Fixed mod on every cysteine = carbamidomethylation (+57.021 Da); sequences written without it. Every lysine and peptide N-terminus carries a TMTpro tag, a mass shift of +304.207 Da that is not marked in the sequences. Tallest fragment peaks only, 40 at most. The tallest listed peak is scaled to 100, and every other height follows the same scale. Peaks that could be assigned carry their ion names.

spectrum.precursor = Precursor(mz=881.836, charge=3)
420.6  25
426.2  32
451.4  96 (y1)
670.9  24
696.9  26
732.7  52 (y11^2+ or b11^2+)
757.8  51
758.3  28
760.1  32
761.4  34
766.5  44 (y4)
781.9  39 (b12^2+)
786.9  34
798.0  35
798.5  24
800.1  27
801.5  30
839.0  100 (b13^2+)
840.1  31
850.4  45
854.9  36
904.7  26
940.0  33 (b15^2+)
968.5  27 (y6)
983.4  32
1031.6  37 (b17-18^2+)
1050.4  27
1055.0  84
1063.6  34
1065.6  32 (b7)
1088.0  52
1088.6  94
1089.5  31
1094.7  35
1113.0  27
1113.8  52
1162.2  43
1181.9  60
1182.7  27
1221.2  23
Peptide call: QLFSALTDPSVVIMADSLK
Match probability: 0.90
Competing matches: nothing close
Monoisotopic mass: 2642.4850 Da; Intensity explained: 28%; Cleavages seen: 5 of 18; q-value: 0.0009; Protein match: Oxysterol-binding protein-related protein 5 (Osbpl5, Q9ER64); Protein's organism: Mus musculus; Residues whose order the peaks leave open: Q1-T7, D8-V12, M14-A15, D16-L18

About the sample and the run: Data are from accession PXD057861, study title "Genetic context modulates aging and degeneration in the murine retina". The biological source of the sample is Mus musculus. Sample conditions: material: retina; mixed conditions: nine mouse strains at 4, 12 and 18 months, both sexes, plus pooled carrier channel. Proteins were cut into peptides with trypsin. Instrument and fragmentation method: Orbitrap Eclipse, CID. Fragment masses are of low resolution, good to about 0.5 m/z.